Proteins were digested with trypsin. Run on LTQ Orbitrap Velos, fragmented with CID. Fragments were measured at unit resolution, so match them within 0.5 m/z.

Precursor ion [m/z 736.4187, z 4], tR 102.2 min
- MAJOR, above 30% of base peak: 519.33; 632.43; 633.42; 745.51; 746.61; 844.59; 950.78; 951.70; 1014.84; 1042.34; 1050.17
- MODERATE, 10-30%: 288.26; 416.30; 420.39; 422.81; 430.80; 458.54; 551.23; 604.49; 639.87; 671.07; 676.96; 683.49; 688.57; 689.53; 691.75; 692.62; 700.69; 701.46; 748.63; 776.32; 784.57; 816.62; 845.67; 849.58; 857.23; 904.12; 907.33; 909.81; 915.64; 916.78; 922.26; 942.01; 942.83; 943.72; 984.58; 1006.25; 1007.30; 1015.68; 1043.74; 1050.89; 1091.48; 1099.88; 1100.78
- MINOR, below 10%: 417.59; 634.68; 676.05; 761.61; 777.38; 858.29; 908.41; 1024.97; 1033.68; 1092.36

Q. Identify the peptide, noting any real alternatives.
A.
#1 (itraq8)-DVLLVAQGEM(diox)ALEEFLK(itraq8)QIR	0.90

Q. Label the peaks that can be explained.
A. 288.26 y2 +IR, 416.30 y3 +Q, 776.32 y10++, 922.26 y12++ +EM(diox), 950.78 y13++ +G, 1014.84 y14++ +Q, 1050.17 y15++ +A, 1099.88 y16++ +V, 420.39 b1 +(itraq8)-D, 519.33 b2 +V, 632.43 b3 +L, 745.51 b4 +L, 844.59 b5 +V, 915.64 b6 +A, 1043.74 b7 +Q, 604.49 a3, 816.62 a5, 633.42 b3 isotope, 746.61 b4 isotope, 845.67 b5 isotope, 916.78 b6 isotope

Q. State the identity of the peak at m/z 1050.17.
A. Peak at m/z 1050.17, assigned y15++: the last 15 residues (AQGEMALEEFLKQIR), charge 2+.